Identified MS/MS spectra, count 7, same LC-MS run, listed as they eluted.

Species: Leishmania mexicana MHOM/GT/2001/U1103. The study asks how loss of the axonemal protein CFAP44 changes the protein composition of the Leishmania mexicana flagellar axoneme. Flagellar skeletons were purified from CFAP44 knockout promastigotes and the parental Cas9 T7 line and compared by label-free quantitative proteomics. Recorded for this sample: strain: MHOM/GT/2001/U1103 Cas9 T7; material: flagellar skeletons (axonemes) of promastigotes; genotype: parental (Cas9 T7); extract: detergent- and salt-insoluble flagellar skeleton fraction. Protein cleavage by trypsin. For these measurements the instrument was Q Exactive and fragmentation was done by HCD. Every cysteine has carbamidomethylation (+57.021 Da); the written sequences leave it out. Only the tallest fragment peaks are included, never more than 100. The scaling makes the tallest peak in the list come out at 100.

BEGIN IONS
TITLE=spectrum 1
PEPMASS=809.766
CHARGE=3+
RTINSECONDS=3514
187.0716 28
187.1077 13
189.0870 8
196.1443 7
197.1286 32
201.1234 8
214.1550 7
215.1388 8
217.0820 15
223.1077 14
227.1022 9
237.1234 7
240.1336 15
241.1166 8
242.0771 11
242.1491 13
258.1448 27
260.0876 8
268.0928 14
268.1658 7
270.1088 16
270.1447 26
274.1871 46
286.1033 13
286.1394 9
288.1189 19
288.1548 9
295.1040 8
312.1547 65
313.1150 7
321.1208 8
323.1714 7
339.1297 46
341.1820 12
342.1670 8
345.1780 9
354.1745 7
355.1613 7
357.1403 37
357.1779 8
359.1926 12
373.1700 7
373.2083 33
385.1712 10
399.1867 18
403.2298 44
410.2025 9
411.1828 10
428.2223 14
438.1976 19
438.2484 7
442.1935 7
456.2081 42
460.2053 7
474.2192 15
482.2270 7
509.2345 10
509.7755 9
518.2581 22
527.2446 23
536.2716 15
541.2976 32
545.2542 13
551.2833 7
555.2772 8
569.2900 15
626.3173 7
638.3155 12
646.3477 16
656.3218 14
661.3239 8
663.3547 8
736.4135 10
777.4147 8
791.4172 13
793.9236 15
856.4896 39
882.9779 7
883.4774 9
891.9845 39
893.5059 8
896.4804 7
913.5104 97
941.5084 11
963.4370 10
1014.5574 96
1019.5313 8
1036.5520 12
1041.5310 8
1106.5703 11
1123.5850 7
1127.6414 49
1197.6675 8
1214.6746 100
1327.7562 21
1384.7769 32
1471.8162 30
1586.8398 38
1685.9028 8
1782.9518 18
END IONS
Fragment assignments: y2 +VR = 274.1871; y3 +E = 403.2298; y4 +D = 518.2581; y5 +K = 646.3477; y7 +PL = 856.4896; y8 +G = 913.5104; y9 +T = 1014.5574; y10 +L = 1127.6414; y11 +S = 1214.6746; y12 +L = 1327.7562; y13 +G = 1384.7769; y14 +S = 1471.8162; y14 2+ = 736.4135; y15 +D = 1586.8398; y15 2+ = 793.9236; y16 +V = 1685.9028; y17 +P = 1782.9518; y17 2+ = 891.9845; y18 2+ +V = 941.5084; b2 +AD = 187.0716; b3 +T = 288.1189; b5 +SV = 474.2192; b6 +A = 545.2542; y8-NH3 = 896.4804; y17-H2O 2+ = 882.9779; y17-NH3 2+ = 883.4774; b3-H2O = 270.1088; b4-H2O = 357.1403; b5-H2O = 456.2081; b6-H2O = 527.2446; b7-H2O = 626.3173; int(SV) = 187.1077; int(TS) = 189.0870; int(VP) = 197.1286; int(LS) = 201.1234; int(LT) = 215.1388; int(DT) = 217.0820; int(SVA-H2O) = 240.1336; int(DSG-H2O) = 242.0771; int(SVA) = 258.1448; int(DSG) = 260.0876; int(AVP) = 268.1658; int(TSV-H2O) = 270.1447; int(TSV) = 288.1548; int(PVD) = 312.1547; int(SGLS) = 345.1780; int(KDE-H2O) = 355.1613; int(TSVA) = 359.1926; int(KDE) = 373.1700; int(PVDS) = 399.1867; int(PVDSGL) = 569.2900
Putative IDs:
* ADTSVAVPVDSGLSLTGPLKDEVR as its M+1 isotope (99%)

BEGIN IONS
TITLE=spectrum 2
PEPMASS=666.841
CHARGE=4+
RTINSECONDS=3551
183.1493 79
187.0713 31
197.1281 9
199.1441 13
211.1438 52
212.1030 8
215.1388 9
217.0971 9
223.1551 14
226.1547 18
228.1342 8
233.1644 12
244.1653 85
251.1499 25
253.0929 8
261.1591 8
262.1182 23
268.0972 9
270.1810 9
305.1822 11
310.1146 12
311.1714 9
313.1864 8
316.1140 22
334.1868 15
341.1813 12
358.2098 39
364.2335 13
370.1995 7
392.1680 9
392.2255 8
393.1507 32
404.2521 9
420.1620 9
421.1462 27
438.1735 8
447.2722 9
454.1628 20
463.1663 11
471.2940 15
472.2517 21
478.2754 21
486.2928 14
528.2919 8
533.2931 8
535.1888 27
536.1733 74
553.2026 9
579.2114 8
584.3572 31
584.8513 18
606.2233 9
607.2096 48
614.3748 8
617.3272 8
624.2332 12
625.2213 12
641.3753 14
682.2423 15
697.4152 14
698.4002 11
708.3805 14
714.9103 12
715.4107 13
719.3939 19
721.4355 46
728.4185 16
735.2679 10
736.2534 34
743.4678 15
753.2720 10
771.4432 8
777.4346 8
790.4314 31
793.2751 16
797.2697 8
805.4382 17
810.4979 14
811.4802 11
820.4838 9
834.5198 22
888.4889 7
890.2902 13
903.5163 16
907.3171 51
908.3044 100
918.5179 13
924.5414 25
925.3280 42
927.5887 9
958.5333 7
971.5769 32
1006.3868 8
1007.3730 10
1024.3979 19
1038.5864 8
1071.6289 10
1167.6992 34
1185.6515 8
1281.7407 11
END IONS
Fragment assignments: y2 +PK = 244.1653; y3 +N = 358.2098; y4 +L = 471.2940; y6 +HL = 721.4355; y7 +I = 834.5198; y8 +H = 971.5769; y8 2+ = 486.2928; y10 +PV = 1167.6992; y10 2+ = 584.3572; y11 +N = 1281.7407; y11 2+ = 641.3753; y12 2+ +F = 714.9103; y13 2+ +L = 771.4432; b4 = 438.1735; b5 +D = 553.2026; b6 +A = 624.2332; b7 +E = 753.2720; b9 +GD = 925.3280; b9 2+ = 463.1663; b10 +V = 1024.3979; y2-H2O = 226.1547; y3-NH3 = 341.1813; y16-NH3 2+ = 918.5179; b4-H2O = 420.1620; b4-NH3 = 421.1462; b5-H2O = 535.1888; b5-NH3 = 536.1733; b5-H2O 2+ = 268.0972; b6-H2O = 606.2233; b6-NH3 = 607.2096; b7-H2O = 735.2679; b7-NH3 = 736.2534; b8-NH3 = 793.2751; b9-H2O = 907.3171; b9-NH3 = 908.3044; b9-H2O 2+ = 454.1628; b10-H2O = 1006.3868; b10-NH3 = 1007.3730; int(PL-CO) = 183.1493; int(DA) = 187.0713; int(VP) = 197.1281; int(PL) = 211.1438; int(NP) = 212.1030; int(HI-CO) = 223.1551; int(LN) = 228.1342; int(LF-CO) = 233.1644; int(HI) = 251.1499; int(HD) = 253.0929; int(LF) = 261.1591; int(FN) = 262.1182; int(DGH) = 310.1146; int(NPV) = 311.1714; int(DAE) = 316.1140; int(PVH) = 334.1868; int(IHL) = 364.2335; int(PVHI) = 447.2722; int(PLFN) = 472.2517; int(HLLN) = 478.2754; int(PVHIHL) = 697.4152; y12 2+ iso1 = 715.4107
Putative IDs:
* QDGHDAEGDVPLFNPVHIHLLNPK as its M+2 isotope (99%)

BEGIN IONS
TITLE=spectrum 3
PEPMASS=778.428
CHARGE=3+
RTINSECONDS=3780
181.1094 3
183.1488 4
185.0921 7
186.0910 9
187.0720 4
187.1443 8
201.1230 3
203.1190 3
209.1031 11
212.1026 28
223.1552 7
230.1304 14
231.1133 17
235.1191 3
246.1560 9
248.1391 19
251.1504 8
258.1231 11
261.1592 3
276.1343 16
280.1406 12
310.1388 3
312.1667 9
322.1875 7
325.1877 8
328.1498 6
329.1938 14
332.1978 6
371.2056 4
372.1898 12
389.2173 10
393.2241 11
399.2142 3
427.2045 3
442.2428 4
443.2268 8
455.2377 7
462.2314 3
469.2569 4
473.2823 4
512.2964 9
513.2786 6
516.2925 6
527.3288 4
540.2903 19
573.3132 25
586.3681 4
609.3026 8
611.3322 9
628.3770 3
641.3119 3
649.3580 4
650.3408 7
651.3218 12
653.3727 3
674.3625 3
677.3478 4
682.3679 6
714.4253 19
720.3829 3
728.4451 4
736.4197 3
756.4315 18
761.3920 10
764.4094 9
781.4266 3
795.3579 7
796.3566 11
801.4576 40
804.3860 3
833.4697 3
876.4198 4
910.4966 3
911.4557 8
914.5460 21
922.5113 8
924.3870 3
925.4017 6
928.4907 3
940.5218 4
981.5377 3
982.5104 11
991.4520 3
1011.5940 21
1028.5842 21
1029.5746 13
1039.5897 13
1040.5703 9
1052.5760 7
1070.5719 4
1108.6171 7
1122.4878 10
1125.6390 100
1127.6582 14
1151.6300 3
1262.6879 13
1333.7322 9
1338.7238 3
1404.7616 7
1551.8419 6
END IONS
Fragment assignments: y4 = 473.2823; y5 +L = 586.3681; y7 +GA = 714.4253; y8 +S = 801.4576; y9 +L = 914.5460; y10 +N = 1028.5842; y11 +P = 1125.6390; y12 +H = 1262.6879; y13 +A = 1333.7322; y14 +A = 1404.7616; y15 +F = 1551.8419; b2 +QF = 276.1343; b3 +L = 389.2173; b7 = 781.4266; b8 +F = 928.4907; b10 +AA = 1070.5719; y11-NH3 = 1108.6171; b2-H2O = 258.1231; b3-H2O = 371.2056; b3-NH3 = 372.1898; b4-H2O = 442.2428; b4-NH3 = 443.2268; b5-H2O = 513.2786; b6-H2O = 650.3408; b6-NH3 = 651.3218; b7-NH3 = 764.4094; b8-H2O = 910.4966; b9-H2O = 981.5377; b9-NH3 = 982.5104; b10-H2O = 1052.5760; a2 = 248.1391; int(AH-CO) = 181.1094; int(LS) = 201.1230; int(AH) = 209.1031; int(PN) = 212.1026; int(HL-CO) = 223.1552; int(HP) = 235.1191; int(HL) = 251.1504; int(FL) = 261.1592; int(AAH) = 280.1406; int(AHL) = 322.1875; int(PNL) = 325.1877; int(FLA) = 332.1978; int(LAAH) = 393.2241; int(AHLF) = 469.2569
Putative IDs:
* QFLAAHLFAAHPNLSGALQAVR as its M+1 isotope (99%)

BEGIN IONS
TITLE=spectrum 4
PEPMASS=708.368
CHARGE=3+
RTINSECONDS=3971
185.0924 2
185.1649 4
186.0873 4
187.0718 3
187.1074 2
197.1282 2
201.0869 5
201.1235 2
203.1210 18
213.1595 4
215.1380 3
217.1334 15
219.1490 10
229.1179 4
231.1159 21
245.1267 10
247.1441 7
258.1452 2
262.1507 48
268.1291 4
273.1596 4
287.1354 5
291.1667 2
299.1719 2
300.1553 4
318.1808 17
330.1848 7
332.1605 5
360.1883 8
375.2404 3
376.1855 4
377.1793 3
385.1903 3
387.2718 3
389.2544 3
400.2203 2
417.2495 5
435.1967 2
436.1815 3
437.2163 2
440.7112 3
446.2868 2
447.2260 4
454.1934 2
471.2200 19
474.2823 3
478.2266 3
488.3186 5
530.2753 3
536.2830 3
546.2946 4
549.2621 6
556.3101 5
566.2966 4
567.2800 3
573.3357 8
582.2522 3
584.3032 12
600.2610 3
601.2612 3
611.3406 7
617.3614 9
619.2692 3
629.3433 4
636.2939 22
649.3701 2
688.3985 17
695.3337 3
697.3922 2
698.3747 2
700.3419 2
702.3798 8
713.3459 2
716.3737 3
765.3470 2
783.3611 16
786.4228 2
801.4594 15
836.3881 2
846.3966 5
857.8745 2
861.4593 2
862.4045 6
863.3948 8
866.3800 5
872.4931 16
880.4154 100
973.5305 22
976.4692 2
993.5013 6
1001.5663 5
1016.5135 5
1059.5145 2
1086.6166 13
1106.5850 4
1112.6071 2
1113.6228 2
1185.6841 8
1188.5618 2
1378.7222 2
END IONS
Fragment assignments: y2 +SR = 262.1507; y3 +D = 377.1793; y4 +T = 478.2266; y5 +A = 549.2621; y6 +S = 636.2939; y7 +F = 783.3611; y8 +P = 880.4154; y8 2+ = 440.7112; y9 +I = 993.5013; y10 +L = 1106.5850; b3 +AVF = 318.1808; b4 +V = 417.2495; b5 +E = 546.2946; b10 = 1016.5135; y2-NH3 = 245.1267; y6-NH3 = 619.2692; y7-H2O = 765.3470; y8-H2O = 862.4045; y8-NH3 = 863.3948; y9-NH3 = 976.4692; a4 = 389.2544; int(TGQ) = 287.1354; int(GQL) = 299.1719; int(PFS) = 332.1605; int(FVE) = 376.1855; int(TGQL) = 400.2203; int(PSTGQ) = 471.2200; int(PSTGQL) = 584.3032
Putative IDs:
* AVFVEPSTGQLIPFSATDSR as its M+1 isotope (99%)

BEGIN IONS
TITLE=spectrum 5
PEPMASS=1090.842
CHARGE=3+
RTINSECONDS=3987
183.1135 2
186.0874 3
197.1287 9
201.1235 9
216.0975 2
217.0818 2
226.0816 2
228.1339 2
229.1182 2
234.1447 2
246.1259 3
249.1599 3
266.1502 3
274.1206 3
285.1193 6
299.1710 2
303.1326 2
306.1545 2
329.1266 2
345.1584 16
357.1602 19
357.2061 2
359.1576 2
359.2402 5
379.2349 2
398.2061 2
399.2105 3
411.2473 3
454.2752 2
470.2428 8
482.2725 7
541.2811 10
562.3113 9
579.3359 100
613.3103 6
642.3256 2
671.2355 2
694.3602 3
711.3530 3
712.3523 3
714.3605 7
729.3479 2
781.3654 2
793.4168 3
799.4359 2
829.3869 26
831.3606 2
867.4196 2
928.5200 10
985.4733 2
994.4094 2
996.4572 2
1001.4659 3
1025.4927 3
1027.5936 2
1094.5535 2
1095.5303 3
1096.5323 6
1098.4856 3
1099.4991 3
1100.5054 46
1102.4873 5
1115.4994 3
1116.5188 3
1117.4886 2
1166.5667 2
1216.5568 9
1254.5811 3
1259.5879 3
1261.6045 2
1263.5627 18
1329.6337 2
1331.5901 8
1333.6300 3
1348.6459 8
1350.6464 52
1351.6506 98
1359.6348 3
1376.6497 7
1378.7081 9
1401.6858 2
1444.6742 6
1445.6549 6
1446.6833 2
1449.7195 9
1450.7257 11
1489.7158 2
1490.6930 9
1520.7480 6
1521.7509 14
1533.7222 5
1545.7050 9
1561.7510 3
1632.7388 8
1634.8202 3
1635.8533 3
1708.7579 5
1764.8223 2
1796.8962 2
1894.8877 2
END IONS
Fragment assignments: y3 +HVR = 411.2473; y5 +PA = 579.3359; y6 +D = 694.3602; y8 +CF = 1001.4659; y9 +N = 1115.4994; y10 +T = 1216.5568; y11 +D = 1331.5901; y12 +L = 1444.6742; y13 +T = 1545.7050; y14 +Y = 1708.7579; b4 = 482.2725; b5 +M = 613.3103; b6 +T = 714.3605; b7 +D = 829.3869; b9 +VG = 985.4733; b10 +D = 1100.5054; b11 +Y = 1263.5627; b12 +I = 1376.6497; b13 +N = 1490.6930; b14 +A = 1561.7510; b14 2+ = 781.3654; y5-NH3 = 562.3113; y9-NH3 = 1098.4856; b12-NH3 = 1359.6348; a4 = 454.2752; int(INA) = 299.1710; int(PAH) = 306.1545
Putative IDs:
* REPVMTDVGDYINAYTLDTNCFDPAHVR as its M+1 isotope (99%)

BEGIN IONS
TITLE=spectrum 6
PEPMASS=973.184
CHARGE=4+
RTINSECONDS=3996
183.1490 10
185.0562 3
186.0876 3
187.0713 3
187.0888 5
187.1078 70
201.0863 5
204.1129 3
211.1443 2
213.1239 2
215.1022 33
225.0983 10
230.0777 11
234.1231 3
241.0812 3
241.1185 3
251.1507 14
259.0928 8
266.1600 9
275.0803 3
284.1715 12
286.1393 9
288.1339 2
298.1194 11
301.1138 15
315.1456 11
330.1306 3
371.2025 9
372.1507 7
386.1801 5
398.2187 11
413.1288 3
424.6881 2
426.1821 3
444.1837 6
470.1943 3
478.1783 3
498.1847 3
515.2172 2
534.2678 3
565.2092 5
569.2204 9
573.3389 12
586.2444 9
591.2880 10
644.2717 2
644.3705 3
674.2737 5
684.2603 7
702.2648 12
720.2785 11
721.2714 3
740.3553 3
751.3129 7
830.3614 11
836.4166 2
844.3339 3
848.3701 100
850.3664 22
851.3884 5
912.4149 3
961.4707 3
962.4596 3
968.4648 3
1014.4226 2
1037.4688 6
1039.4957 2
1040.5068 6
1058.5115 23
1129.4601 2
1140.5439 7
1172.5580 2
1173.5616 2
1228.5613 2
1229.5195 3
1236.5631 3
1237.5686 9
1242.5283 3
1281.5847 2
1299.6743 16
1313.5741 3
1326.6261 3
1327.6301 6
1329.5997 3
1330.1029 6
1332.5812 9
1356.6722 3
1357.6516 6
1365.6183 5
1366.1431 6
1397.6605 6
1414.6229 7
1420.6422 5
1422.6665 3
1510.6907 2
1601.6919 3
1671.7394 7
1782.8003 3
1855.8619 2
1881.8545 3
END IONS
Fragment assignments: y2 +HK = 284.1715; y3 +S = 371.2025; y4 +Y = 534.2678; y5 +G = 591.2880; y6 +C = 751.3129; y7 +P = 848.3701; y7 2+ = 424.6881; y8 +L = 961.4707; y9 +P = 1058.5115; y10 +N = 1172.5580; y11 +C = 1332.5812; y21 2+ = 1236.5631; y22 2+ +W = 1329.5997; b2 +DV = 215.1022; b3 +A = 286.1393; b5 +DN = 515.2172; b6 +A = 586.2444; b8 +EE = 844.3339; b11 +WQA = 1229.5195; y2-H2O = 266.1600; y7-H2O = 830.3614; y9-H2O = 1040.5068; y14-H2O = 1671.7394; y24-NH3 2+ = 1420.6422; b5-NH3 = 498.1847; b6-NH3 = 569.2204; a2 = 187.1078; int(PL-CO) = 183.1490; int(NA) = 186.0876; int(AD) = 187.0713; int(AE) = 201.0863; int(PL) = 211.1443; int(SH) = 225.0983; int(DN) = 230.0777; int(EE-H2O) = 241.0812; int(EE) = 259.0928; int(CN) = 275.0803; int(WT) = 288.1339; int(ADN) = 301.1138; int(WQ) = 315.1456; int(AEE) = 330.1306; int(ADNA) = 372.1507; int(WQA) = 386.1801; int(PCGY) = 478.1783; int(PCGYS) = 565.2092; int(PCGYSH) = 702.2648; y10 iso1 = 1173.5616; y22 2+ iso1 = 1330.1029
Putative IDs:
* DVADNAEEWQAWTALDRPEELDCNPLPCGYSHK as its M+3 isotope (95%)

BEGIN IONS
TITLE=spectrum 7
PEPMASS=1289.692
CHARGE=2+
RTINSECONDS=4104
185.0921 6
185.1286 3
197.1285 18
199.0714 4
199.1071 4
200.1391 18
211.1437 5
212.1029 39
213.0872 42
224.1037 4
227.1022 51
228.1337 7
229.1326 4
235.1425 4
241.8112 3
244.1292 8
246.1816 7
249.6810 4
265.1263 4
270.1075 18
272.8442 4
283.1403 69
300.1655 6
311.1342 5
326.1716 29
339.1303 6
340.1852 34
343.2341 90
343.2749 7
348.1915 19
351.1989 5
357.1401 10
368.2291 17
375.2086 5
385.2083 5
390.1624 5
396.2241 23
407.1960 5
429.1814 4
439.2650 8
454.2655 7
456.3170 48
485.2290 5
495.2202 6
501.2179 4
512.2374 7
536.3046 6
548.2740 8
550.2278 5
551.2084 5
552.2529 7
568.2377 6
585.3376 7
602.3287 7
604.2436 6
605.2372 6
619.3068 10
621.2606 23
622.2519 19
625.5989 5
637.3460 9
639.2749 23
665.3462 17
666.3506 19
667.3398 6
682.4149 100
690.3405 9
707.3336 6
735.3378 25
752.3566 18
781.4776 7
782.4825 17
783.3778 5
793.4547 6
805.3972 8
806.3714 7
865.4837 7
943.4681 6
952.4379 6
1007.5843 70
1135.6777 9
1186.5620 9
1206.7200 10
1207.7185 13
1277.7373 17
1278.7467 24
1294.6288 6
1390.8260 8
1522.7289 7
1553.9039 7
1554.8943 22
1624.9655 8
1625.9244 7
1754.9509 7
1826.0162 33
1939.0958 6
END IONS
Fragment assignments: y2 +VK = 246.1816; y3 +P = 343.2341; y4 +L = 456.3170; y6 +PE = 682.4149; y7 +V = 781.4776; y9 +PE = 1007.5843; y10 +K = 1135.6777; y11 +A = 1206.7200; y12 +A = 1277.7373; y13 +L = 1390.8260; y14 +Y = 1553.9039; b4 = 357.1401; b6 +PN = 568.2377; b7 +A = 639.2749; b8 +L = 752.3566; b10 +AE = 952.4379; b3-H2O = 224.1037; b4-H2O = 339.1303; b6-H2O = 550.2278; b6-NH3 = 551.2084; b7-H2O = 621.2606; b7-NH3 = 622.2519; b8-NH3 = 735.3378; b9-H2O = 805.3972; b9-NH3 = 806.3714; int(GPD) = 270.1075; int(PNA) = 283.1403; int(PEV) = 326.1716; int(PEL) = 340.1852; int(AYL) = 348.1915; int(AAKP) = 368.2291; int(ALAE) = 385.2083; int(PNAL) = 396.2241; int(KPEV) = 454.2655; int(PDPNA) = 495.2202; int(PELPV) = 536.3046; y7 iso1 = 782.4825; y11 iso1 = 1207.7185; y12 iso1 = 1278.7467; y14 iso1 = 1554.8943
Putative IDs:
* SGPDPNALAEAYLAAKPEVPELPVK as its M+2 isotope (99%)